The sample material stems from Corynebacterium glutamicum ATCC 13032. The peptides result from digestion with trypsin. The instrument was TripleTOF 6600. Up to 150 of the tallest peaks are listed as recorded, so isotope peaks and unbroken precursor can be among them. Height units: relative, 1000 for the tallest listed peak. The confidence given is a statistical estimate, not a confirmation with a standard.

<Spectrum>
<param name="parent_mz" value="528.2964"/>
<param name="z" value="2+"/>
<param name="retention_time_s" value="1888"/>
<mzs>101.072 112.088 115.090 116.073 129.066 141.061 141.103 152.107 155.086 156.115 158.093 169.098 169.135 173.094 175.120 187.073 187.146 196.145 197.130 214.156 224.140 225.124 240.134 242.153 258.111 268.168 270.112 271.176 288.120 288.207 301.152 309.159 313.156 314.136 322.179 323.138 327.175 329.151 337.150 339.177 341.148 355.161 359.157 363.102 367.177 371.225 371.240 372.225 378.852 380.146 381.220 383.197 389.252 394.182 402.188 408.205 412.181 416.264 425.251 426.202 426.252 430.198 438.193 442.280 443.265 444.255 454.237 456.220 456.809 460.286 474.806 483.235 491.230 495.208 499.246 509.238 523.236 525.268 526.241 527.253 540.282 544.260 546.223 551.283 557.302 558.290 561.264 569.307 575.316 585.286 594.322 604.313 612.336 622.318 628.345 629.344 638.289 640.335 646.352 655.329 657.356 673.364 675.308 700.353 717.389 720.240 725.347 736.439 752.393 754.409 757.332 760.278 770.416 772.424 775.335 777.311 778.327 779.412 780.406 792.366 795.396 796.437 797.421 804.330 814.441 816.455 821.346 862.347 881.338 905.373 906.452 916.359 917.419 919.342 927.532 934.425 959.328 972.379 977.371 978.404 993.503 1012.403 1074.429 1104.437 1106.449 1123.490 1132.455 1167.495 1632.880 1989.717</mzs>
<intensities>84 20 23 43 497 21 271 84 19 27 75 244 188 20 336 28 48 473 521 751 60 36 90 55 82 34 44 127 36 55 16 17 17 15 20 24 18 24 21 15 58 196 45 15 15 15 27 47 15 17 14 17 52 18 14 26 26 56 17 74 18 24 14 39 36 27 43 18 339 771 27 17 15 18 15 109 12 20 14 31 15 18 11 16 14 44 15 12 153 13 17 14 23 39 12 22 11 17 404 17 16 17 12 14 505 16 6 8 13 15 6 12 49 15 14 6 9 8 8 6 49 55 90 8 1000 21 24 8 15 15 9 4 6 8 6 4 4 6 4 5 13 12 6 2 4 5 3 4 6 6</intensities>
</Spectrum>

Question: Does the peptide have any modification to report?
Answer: No, none.

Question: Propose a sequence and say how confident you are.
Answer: QIPAADATLR (prob. 99%)

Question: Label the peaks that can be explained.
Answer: 101.072 a1, 112.088 immonium R-NH3, 141.103 int. PA-CO, 158.093 y1-NH3, 169.098 int. PA, 175.120 y1, 187.073 int. AD, 214.156 a2, 224.140 b2-H2O, 225.124 b2-NH3, 240.134 int. PAA, 242.153 b2, 258.111 int. AAD, 271.176 y2-NH3, 288.120 int. DAT, 288.207 y2, 322.179 b3-NH3, 355.161 int. PAAD, 359.157 int. ADAT, 371.240 y3-H2O, 372.225 y3-NH3, 389.252 y3, 426.202 int. PAADA, 442.280 y4-H2O, 443.265 y4-NH3, 460.286 y4, 557.302 y5-H2O, 558.290 y5-NH3, 575.316 y5, 628.345 y6-H2O, 646.352 y6, 717.389 y7, 796.437 y8-H2O, 797.421 y8-NH3, 814.441 y8, 927.532 y9

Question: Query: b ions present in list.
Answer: b2.

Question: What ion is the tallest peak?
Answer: The identity of the m/z 814.441 peak is y8: the last 8 residues (PAADATLR), charge 1+.

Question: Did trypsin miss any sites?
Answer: None present.